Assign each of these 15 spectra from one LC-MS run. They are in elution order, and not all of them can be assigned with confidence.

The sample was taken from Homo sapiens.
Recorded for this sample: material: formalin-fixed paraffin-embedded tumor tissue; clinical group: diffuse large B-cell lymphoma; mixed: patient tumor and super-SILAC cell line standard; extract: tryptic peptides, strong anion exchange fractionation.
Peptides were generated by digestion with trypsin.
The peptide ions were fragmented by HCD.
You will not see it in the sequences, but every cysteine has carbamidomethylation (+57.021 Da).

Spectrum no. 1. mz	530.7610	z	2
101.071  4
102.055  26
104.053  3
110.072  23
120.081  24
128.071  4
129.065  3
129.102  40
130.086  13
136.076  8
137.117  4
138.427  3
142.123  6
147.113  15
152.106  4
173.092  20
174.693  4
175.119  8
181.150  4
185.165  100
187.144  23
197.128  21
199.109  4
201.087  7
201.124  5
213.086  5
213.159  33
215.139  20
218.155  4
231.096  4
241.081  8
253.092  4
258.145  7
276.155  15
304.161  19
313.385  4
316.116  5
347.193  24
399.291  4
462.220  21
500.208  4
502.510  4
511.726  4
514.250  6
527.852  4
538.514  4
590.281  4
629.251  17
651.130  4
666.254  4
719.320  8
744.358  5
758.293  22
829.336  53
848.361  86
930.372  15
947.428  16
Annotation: y1 +K (147.113); y2 +E (276.155); y3 +A (347.193); y4 +N[Deamidated] (462.220); y5 +Q (590.281); y6 +E (719.320); y7 +E (848.361); y8 +V (947.428); b2 +LV (213.159); y1-H2O (129.102); y1-NH3 (130.086); y2-H2O (258.145); a2 (185.165); internal-AE-CO (173.092); internal-AE (201.087); internal-N[Deamidated]AE (316.116); Imm-Q (101.071); Imm-E (102.055)
Candidates:
  LVEEQN[Deamidated]AEK [98%]
PTMs: deamidation on N6
Order not shown by the fragments: none

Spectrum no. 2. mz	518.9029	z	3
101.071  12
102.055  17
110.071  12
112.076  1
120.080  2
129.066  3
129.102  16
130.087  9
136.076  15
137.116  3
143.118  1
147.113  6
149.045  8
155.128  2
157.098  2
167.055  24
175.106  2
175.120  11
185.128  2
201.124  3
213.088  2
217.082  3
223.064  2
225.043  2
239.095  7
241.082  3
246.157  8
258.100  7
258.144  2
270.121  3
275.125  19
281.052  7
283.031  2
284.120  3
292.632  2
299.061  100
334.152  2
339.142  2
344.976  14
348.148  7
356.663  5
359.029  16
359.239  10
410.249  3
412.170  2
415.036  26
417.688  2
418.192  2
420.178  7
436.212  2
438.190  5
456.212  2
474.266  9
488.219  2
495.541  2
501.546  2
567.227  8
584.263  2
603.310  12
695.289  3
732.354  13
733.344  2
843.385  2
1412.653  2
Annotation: y1 +R (175.120); y2 +A (246.157); y3 +L (359.239); y4 +D (474.266); y5 +E (603.310); y6 +Q[Deamidated] (732.354); b2 +HH (275.125); b3 +Y (438.190); b4 +E (567.227); b4(2+) (284.120); b5 +Q (695.289); b5(2+) (348.148); b6(2+) +Q (412.170); y7-NH3 (843.385); b3-H2O (420.178); b5-H2O(2+) (339.142); Imm-Q (101.071); Imm-E (102.055); Imm-H (110.071); Imm-Y (136.076)
Candidates:
  HHYEQQQ[Deamidated]EDLAR [99%]
PTMs: deamidation on Q7
Order not shown by the fragments: none

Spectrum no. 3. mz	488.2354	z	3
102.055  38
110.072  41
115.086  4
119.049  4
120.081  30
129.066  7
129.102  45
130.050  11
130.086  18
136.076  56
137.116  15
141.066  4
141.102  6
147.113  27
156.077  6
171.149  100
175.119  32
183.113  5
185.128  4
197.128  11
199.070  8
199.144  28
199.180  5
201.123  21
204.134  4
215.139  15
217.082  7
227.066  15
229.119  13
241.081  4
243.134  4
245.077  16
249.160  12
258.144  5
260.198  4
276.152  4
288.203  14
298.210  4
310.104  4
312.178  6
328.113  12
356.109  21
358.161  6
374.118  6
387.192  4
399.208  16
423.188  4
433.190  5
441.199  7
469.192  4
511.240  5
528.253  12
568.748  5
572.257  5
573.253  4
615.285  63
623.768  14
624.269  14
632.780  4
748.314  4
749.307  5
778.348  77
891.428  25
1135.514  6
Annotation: y1 +R (175.119); y2 +H (312.178); y3 +S (399.208); y4 +E (528.253); y5 +S (615.285); y6 +Y (778.348); y7 +I (891.428); y10(2+) +EN[Deamidated]E (632.780); b2 +VV (199.144); b5 +EN[Deamidated]E (572.257); y10-H2O(2+) (623.768); y10-NH3(2+) (624.269); a2 (171.149); internal-SE-H2O (199.070); internal-VE-CO (201.123); internal-EI-CO (215.139); internal-SE (217.082); internal-EN[Deamidated]-H2O (227.066); internal-VE (229.119); internal-EI (243.134); internal-EN[Deamidated] (245.077); internal-EN[Deamidated]E-H2O (356.109); internal-N[Deamidated]EI (358.161); internal-EN[Deamidated]E (374.118); Imm-E (102.055); Imm-H (110.072); Imm-Y (136.076)
Candidates:
  VVEN[Deamidated]EIYSESHR [99%]
PTMs: deamidation on N4
Order not shown by the fragments: E3-E5

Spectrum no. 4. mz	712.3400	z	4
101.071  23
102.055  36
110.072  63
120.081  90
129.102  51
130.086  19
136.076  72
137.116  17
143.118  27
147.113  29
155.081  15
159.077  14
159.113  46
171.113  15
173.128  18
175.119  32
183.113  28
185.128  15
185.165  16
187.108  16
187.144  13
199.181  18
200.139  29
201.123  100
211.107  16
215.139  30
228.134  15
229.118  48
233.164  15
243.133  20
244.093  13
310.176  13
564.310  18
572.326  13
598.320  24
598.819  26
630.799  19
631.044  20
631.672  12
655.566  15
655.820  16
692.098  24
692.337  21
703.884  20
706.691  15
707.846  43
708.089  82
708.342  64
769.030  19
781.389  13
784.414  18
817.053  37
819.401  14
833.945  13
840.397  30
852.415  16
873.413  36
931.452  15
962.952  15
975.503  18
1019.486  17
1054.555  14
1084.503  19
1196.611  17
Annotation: y1 +R (175.119); y9(2+) (598.320); y15(2+) (962.952); y16(2+) +L (1019.486); y21(3+) (840.397); y22(3+) +V (873.413); b2 +EV (229.118); b2-H2O (211.107); b3-H2O (310.176); a1 (102.055); a2 (201.123); prec-H2O(4+) (707.846); prec-NH3(4+) (708.089); internal-VA-CO (143.118); internal-VA (171.113); internal-EL-CO (215.139); internal-VAG (228.134); internal-EL (243.133); internal-QD (244.093); Imm-Q (101.071); Imm-H (110.072); Imm-F (120.081); Imm-Y (136.076); y9(2+) isotope (598.819); prec-NH3(4+) isotope (708.342)
Candidates:
  EVVAGSHELGQDYEHVTM[Oxidation]LQERFR [90%]
PTMs: oxidation on M18
Order not shown by the fragments: E1-V2, A4-E8, G10-H15, V16-F23

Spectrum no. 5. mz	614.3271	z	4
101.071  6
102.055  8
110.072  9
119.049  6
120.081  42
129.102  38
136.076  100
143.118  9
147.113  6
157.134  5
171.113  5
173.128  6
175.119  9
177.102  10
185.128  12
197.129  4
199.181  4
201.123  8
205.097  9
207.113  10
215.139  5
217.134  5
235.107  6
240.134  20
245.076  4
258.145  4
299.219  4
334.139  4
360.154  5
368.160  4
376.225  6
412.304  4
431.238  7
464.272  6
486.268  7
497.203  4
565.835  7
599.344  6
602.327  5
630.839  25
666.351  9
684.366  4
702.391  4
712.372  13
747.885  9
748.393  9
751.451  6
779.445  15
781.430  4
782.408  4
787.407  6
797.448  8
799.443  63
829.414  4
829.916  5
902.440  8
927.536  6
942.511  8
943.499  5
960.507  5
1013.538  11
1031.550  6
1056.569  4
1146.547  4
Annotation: y1 +R (175.119); y3 +QQ (431.238); y6 +SAI (702.391); y7 +P (799.443); y8 +K (927.536); y8(2+) (464.272); y9 +E (1056.569); y10(2+) +F (602.327); y11(2+) +G (630.839); y12(2+) +Y (712.372); y13(2+) +A (747.885); y14(2+) +Y (829.414); b2 +ED (245.076); b6 (684.366); b7 +I (797.448); b8 +Y (960.507); b9 +A (1031.550); y7-H2O (781.430); y7-NH3 (782.408); b6-H2O (666.351); b7-H2O (779.445); b8-H2O (942.511); b8-NH3 (943.499); b9-H2O (1013.538); a1 (102.055); internal-GI-CO (143.118); internal-AI-CO (157.134); internal-GI (171.113); internal-GF-CO (177.102); internal-AI (185.128); internal-GF (205.097); internal-YA-CO (207.113); internal-YA (235.107); internal-EK-H2O (240.134); internal-EK (258.145); internal-GFE (334.139); internal-YGF (368.160); internal-YGFE (497.203); Imm-Q (101.071); Imm-F (120.081); Imm-Y (136.076); y13(2+) isotope (748.393); y14(2+) isotope (829.916)
Candidates:
  EDLLRGIYAYGFEKPSAIQQR [99%]
PTMs: none
Order not shown by the fragments: E1-D2, L3-G6, S16-I18

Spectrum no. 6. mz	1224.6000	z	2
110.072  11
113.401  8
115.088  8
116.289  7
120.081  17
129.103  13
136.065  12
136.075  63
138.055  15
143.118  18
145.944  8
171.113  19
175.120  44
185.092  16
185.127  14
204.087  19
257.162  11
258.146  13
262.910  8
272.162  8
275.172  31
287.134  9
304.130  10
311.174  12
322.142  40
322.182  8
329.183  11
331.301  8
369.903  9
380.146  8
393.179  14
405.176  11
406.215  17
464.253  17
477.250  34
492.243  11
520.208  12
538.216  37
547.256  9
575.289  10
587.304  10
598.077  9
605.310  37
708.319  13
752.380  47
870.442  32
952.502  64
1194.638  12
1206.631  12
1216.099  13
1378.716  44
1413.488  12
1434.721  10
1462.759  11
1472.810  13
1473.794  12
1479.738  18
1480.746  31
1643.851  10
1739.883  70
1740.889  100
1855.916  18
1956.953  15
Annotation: y2 +QK (275.172); y3 +M (406.215); y4 +A (477.250); y5 +Q (605.310); y6 +F (752.380); y8 +SL (952.502); y12 (1378.716); y15 +PYT (1739.883); y15(2+) (870.442); b2 +AV (171.113); b3 +T (272.162); b4 +G (329.183); b5 +Y (492.243); b7 +TD (708.319); y1-H2O (129.103); y2-H2O (257.162); y2-NH3 (258.146); y13-NH3 (1462.759); b4-H2O (311.174); b6-H2O (575.289); a2 (143.118); a5 (464.253); internal-TGQ (287.134); internal-TGY-H2O (304.130); internal-TGY (322.142); internal-YTD (380.146); internal-PYTGQ (547.256); Imm-F (120.081); Imm-Y (136.075); y15 isotope (1740.889)
Candidates:
  AVTGYTDPYTGQQISLFQAMQK picked at isotope +1 [80%]
  AVTGYTDPYTGQQ[Deamidated]ISLFQAMQK [10%]
Deamidation and a 13C precursor both add about 1 Da.

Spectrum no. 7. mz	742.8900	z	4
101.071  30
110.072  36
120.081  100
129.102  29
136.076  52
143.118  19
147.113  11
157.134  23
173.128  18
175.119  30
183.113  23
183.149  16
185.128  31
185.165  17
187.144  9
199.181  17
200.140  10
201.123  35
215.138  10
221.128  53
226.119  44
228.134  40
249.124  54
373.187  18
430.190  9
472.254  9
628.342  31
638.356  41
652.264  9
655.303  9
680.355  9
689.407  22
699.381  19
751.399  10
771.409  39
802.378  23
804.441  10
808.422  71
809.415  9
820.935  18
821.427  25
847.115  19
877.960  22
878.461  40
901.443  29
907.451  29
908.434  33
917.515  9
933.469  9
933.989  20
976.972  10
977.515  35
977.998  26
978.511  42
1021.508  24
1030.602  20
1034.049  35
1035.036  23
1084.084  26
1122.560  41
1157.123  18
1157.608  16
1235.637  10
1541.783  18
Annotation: y1 +R (175.119); y5 (689.407); y6 +D (804.441); y7 +L (917.515); y8 +L (1030.602); y13 (1541.783); y13(2+) (771.409); y14(2+) +V (820.935); y15(2+) +N (877.960); y16(3+) +Q (628.342); y17(2+) +A (977.515); y18(2+) +L (1034.049); y20(2+) +FV (1157.123); b2 +LN (228.134); b4 +SD (430.190); b6 +PQ (655.303); b7 +F (802.378); b8 +V (901.443); y16-NH3(2+) (933.469); a2 (200.140); internal-PQF (373.187); internal-PQFV (472.254); Imm-Q (101.071); Imm-H (110.072); Imm-F (120.081); y15(2+) isotope (878.461)
Candidates:
  LNSDPQFVLAQNVGTTHDLLDICLKR picked at isotope +1 [90%]
PTMs: only the fixed ones
Order not shown by the fragments: L1-N2, S3-D4, P5-Q6, G14-D18, I22-K25

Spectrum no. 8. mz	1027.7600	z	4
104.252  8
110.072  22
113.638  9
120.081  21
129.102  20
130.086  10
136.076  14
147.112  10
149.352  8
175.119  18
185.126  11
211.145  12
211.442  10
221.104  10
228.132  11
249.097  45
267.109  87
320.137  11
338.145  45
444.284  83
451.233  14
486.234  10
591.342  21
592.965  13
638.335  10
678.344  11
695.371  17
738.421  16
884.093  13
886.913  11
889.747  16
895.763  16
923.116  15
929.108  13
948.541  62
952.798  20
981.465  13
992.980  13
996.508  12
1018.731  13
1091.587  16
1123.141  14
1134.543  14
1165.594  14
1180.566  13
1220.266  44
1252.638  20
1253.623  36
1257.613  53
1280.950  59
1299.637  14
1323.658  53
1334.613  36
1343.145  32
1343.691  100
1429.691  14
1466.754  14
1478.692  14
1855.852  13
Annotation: y1 +K (147.112); y4 +PLS (444.284); y5 +F (591.342); y6 +F (738.421); y8 +PL (948.541); y10 +GC (1165.594); y11 +S (1252.638); y12 +A (1323.658); y35(3+) (1280.950); b2 +EH (267.109); b3 +A (338.145); b4 +I (451.233); b24(2+) (1343.145); b24(3+) (895.763); b27(3+) +VAS (981.465); y1-H2O (129.102); y1-NH3 (130.086); b2-H2O (249.097); b3-H2O (320.137); b10-H2O (1134.543); b17-NH3 (1855.852); b24-NH3(2+) (1334.613); internal-AI (185.126); internal-PL (211.145); Imm-H (110.072); Imm-F (120.081)
Candidates:
  EHAIDAFRPDLSSASFQRPQSETNVASGCPLFFPLSK picked at isotope +1 [75%]
  EHAIDAFRPDLSSASFQ[Deamidated]RPQSETNVASGCPLFFPLSK [5%]

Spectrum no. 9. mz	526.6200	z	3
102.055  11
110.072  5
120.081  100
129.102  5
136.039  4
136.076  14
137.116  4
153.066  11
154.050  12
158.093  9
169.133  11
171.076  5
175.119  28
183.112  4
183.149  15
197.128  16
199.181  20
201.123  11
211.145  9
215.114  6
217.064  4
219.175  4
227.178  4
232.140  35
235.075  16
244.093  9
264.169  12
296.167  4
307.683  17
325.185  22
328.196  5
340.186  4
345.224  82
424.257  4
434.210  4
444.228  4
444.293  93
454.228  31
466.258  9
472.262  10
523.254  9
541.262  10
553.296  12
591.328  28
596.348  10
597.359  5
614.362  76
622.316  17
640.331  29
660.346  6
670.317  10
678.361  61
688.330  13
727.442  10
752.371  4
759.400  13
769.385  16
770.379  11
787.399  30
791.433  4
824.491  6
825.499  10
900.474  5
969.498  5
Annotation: y1 +R (175.119); y2 +G (232.140); y3 +I (345.224); y4 +V (444.293); y5 +M[Oxidation] (591.328); y5(2+) (296.167); y6 +S (678.361); b2 +VP (197.128); b4 +IN (424.257); b5 +E (553.296); b6 +S (640.331); b7 +F (787.399); b8 +I (900.474); y1-NH3 (158.093); y2-NH3 (215.114); y3-NH3 (328.196); y5-CH4SO(2+) (264.169); y6-CH4SO (614.362); y6-H2O (660.346); y7-CH4SO (727.442); b6-H2O (622.316); b7-H2O (769.385); b7-NH3 (770.379); b9-H2O (969.498); a2 (169.133); a7 (759.400); internal-IS-H2O (183.112); internal-PI-CO (183.149); internal-IS (201.123); internal-PI (211.145); internal-SM[Oxidation]-H2O (217.064); internal-SM[Oxidation] (235.075); internal-NE (244.093); internal-PIN (325.185); internal-PINE (454.228); internal-PINES (541.262); internal-PINESF (688.330); Imm-E (102.055); Imm-F (120.081)
Candidates:
  VPINESFISM[Oxidation]VIGR [99%]
PTMs: oxidation on M10
Order not shown by the fragments: V1-P2, I3-N4

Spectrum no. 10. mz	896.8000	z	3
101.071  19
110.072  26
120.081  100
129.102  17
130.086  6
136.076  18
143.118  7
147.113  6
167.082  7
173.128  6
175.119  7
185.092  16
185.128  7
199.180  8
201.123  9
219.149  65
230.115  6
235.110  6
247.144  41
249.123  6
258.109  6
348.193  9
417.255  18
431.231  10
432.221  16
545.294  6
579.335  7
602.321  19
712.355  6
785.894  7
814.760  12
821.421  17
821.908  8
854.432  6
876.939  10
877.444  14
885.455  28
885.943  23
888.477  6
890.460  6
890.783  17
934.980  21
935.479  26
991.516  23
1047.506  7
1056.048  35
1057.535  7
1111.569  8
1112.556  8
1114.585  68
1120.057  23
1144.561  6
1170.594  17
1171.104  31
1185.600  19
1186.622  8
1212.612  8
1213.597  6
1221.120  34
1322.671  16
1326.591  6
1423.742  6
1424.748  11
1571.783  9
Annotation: y1 +K (147.113); y4 +RGG (417.255); y11 (1114.585); y12 +A (1185.600); y13 +H (1322.671); y14 +T (1423.742); y14(2+) (712.355); y15(2+) +F (785.894); y16(2+) +A (821.421); y17(2+) +Q (885.455); y18(2+) +V (934.980); y19(2+) +L (991.516); y20(2+) +E (1056.048); y21(2+) +Q (1120.057); y22(2+) +T (1170.594); y23(2+) +T (1221.120); b2 +VF (247.144); b3 +T (348.193); y1-H2O (129.102); y1-NH3 (130.086); y17-NH3(2+) (876.939); y21-NH3(2+) (1111.569); y23-NH3(2+) (1212.612); b4-H2O (431.231); a2 (219.149); prec-H2O(3+) (890.460); prec-NH3(3+) (890.783); internal-TQ (230.115); internal-FT (249.123); internal-QE (258.109); Imm-Q (101.071); Imm-H (110.072); Imm-F (120.081); y17-NH3(2+) isotope (877.444); y18(2+) isotope (935.479); y22(2+) isotope (1171.104); y14 isotope (1424.748)
Candidates:
  VFTTQELVQAFTHAPATLEADRGGK picked at isotope +1 [90%]
PTMs: none
Order not shown by the fragments: V1-F2, P15-D21, R22-G24

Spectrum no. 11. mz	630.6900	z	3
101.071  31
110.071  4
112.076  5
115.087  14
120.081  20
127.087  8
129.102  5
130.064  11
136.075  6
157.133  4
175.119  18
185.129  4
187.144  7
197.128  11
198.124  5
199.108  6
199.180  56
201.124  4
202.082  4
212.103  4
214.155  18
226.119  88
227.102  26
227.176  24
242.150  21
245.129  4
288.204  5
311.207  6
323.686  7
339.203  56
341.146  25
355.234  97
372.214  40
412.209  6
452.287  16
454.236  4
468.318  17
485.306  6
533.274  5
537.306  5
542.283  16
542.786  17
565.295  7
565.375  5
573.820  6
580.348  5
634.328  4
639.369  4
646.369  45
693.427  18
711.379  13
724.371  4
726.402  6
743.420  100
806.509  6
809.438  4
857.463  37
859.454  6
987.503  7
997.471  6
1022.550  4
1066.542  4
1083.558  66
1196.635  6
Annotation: y1 +R (175.119); y2 +L (288.204); y5 +PNF (646.369); y5(2+) (323.686); y6 +P (743.420); y6(2+) (372.214); y7 +N (857.463); y9 +PE (1083.558); y9(2+) (542.283); y10 +L (1196.635); y12(2+) +PQ (711.379); b2 +LI (227.176); b3 +Q (355.234); b4 +I (468.318); b5 +P (565.375); b6 +Q (693.427); b7 +L (806.509); y9-NH3 (1066.542); y9-H2O(2+) (533.274); a2 (199.180); internal-PQ-CO (198.124); internal-PE-CO (199.108); internal-NP (212.103); internal-IQ-CO (214.155); internal-PQ (226.119); internal-PE (227.102); internal-IQ (242.150); internal-QIP (339.203); internal-PEN (341.146); internal-IQIP (452.287); internal-PQLPE (565.295); Imm-Q (101.071); Imm-F (120.081); y9(2+) isotope (542.786)
Candidates:
  LIQIPQLPENPPNFLR picked at isotope +1 [90%]
PTMs: none
Order not shown by the fragments: P8-E9, P12-F14

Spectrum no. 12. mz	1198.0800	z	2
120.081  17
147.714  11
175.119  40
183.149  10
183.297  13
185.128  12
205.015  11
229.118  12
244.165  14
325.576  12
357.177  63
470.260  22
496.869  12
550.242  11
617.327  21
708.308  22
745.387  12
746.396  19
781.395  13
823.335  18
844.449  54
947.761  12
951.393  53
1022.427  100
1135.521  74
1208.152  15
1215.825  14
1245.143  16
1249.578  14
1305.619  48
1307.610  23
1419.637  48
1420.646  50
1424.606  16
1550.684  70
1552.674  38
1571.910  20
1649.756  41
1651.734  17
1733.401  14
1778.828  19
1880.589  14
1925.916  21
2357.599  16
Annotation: y1 +R (175.119); y4 +CSQ (550.242); y6 +SA (708.308); y7 +D (823.335); y8 +Q (951.393); y9 +A (1022.427); y10 +L (1135.521); y12 +GI (1305.619); y14 +MN (1550.684); y15 +V (1649.756); b2 +VE (229.118); b3 +Q (357.177); b4 +L (470.260); b5 +F (617.327); b6 +Q (745.387); b7 +V (844.449); internal-LA (185.128); Imm-F (120.081); b6 isotope (746.396)
Candidates:
  VEQLFQVMNGILAQDSACSQR picked at isotope +1 [75%]
  VEQLFQVMN[Deamidated]GILAQDSACSQR [15%]

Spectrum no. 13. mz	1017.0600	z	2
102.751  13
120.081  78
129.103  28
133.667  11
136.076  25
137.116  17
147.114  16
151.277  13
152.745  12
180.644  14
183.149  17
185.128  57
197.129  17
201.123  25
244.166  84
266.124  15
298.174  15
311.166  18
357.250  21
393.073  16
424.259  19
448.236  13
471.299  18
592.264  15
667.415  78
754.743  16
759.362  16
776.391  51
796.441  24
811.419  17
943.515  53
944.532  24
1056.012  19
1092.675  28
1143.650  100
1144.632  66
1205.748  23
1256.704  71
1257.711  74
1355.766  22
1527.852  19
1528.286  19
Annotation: y1 +K (147.114); y2 +P (244.166); y3 +L (357.250); y4 +N (471.299); y6 +PV (667.415); y7 +E (796.441); y8 +F (943.515); y10 +SI (1143.650); y11 +I (1256.704); y12 +V (1355.766); b2 +IA (185.128); b8 (776.391); y1-H2O (129.103); b8-NH3 (759.362); internal-PV (197.129); internal-IS (201.123); Imm-F (120.081); Imm-Y (136.076); y11 isotope (1257.711)
Candidates:
  IAASYGNVISIFEPVNLPK picked at isotope +1 [85%]
PTMs: none
Order not shown by the fragments: I1-A2, A3-N7, S10-I11, P14-V15

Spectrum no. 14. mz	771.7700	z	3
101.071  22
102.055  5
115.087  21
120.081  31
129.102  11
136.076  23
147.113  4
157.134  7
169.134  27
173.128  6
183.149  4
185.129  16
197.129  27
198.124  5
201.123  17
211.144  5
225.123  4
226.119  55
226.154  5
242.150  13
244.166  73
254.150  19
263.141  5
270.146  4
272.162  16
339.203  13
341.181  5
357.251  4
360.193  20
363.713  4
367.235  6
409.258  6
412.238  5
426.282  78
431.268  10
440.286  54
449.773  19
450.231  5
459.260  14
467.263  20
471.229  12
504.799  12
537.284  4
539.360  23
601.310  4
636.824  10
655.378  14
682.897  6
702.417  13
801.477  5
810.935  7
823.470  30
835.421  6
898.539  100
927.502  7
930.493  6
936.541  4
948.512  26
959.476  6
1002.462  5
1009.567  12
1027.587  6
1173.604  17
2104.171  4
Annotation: y1 +K (147.113); y2 +P (244.166); y4 +PV (440.286); y5 +V (539.360); y6 +Y (702.417); y7 +V (801.477); y8 +P (898.539); y8(2+) (449.773); y12(2+) (682.897); b2 +LA (185.129); b3 +S (272.162); b9 (948.512); b11 +PQ (1173.604); y1-H2O (129.102); y2-H2O (226.154); y9-NH3 (1009.567); b3-H2O (254.150); b4-H2O (367.235); b9-H2O (930.493); a2 (157.134); internal-PV-CO (169.134); internal-SL-CO (173.128); internal-PV (197.129); internal-PQ-CO (198.124); internal-SL (201.123); internal-PQ (226.119); internal-QI (242.150); internal-VY (263.141); internal-PQI (339.203); internal-PVY (360.193); internal-PVYV (459.260); internal-PQIQ (467.263); internal-PVYVPV (655.378); Imm-Q (101.071); Imm-E (102.055); Imm-F (120.081); Imm-Y (136.076)
Candidates:
  LASLFSSLEPQIQPVYVPVPK picked at isotope +1 [90%]
PTMs: none
Order not shown by the fragments: L1-A2, L4-E9, P10-Q11, I12-Q13, P18-V19

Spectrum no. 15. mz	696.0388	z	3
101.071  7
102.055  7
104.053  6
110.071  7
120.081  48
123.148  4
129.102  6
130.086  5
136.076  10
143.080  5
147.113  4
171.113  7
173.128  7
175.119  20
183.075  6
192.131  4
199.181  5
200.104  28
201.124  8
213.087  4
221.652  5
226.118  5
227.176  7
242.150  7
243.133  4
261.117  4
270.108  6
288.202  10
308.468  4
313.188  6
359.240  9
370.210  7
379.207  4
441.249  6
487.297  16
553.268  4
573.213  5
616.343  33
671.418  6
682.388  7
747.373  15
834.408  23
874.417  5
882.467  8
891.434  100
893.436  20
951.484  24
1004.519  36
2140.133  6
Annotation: y1 +R (175.119); y2 +L (288.202); y3 +A (359.240); y4 +Q (487.297); y5 +E (616.343); y6 +M (747.373); y7 +S (834.408); y8 +G (891.434); y9 +L (1004.519); b2 +AQ (200.104); b3 +L (313.188); b4 +Q (441.249); b6 +QI (682.388); b8 +Q[Deamidated]A (882.467); y8-NH3 (874.417); b2-NH3 (183.075); b9-H2O (951.484); internal-LG (171.113); internal-SL-CO (173.128); internal-LL-CO (199.181); internal-SL (201.124); internal-LL (227.176); internal-QL (242.150); internal-IQ[Deamidated] (243.133); internal-QLQ (370.210); Imm-Q (101.071); Imm-E (102.055); Imm-M (104.053)
Candidates:
  AQLQQIQ[Deamidated]ASLLGSMEQALR [90%]
  AQLQQ[Deamidated]IQASLLGSMEQALR [5%]
The doubt is over which residue is modified.
PTMs: deamidation on Q7
Order not shown by the fragments: A1-Q2, Q5-I6, Q7-A8, S9-L10